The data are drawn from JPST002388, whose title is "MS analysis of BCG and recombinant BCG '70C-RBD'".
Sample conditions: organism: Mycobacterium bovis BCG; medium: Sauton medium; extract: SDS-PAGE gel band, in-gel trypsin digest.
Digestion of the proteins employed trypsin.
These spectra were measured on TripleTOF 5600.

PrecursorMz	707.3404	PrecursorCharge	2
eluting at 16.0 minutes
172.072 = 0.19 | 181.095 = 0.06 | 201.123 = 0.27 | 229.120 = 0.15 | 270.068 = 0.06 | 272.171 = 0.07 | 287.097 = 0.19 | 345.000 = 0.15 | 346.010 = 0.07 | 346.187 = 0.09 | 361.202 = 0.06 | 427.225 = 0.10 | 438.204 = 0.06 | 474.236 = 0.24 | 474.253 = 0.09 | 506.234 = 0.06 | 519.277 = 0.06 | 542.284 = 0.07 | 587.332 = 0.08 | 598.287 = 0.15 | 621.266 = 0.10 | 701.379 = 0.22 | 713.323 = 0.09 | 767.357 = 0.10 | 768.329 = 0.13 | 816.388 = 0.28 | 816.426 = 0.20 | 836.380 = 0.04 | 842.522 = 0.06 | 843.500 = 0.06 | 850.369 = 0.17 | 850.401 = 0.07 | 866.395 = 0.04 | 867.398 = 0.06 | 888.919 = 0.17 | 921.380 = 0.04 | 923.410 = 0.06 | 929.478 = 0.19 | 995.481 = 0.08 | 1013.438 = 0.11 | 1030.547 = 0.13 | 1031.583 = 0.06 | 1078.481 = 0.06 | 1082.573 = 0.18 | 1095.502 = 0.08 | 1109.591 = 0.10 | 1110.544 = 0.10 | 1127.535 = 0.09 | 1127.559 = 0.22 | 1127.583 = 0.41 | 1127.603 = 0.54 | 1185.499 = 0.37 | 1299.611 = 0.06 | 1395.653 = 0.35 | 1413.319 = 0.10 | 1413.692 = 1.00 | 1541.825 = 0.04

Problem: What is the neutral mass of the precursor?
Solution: Using (m/z − 1.00728) × 2, the mass is 1412.666 Da.

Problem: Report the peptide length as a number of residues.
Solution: 14 residues long.

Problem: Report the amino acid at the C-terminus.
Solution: R = arginine.

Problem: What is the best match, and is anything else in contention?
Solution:
1. NGDPTIDNLGAGNR | 0.99

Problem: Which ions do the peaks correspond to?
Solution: b2 at 172.072, b3-17 at 270.068, b3 at 287.097, y3 at 346.187, y5 at 474.236, y6 at 587.332, b6 at 598.287, y7 at 701.379, b7 at 713.323, y8 at 816.388, b9-17 at 923.410, y9 at 929.478, y10 at 1030.547, y11-18 at 1109.591, y11-17 at 1110.544, y11 at 1127.583, y13 at 1299.611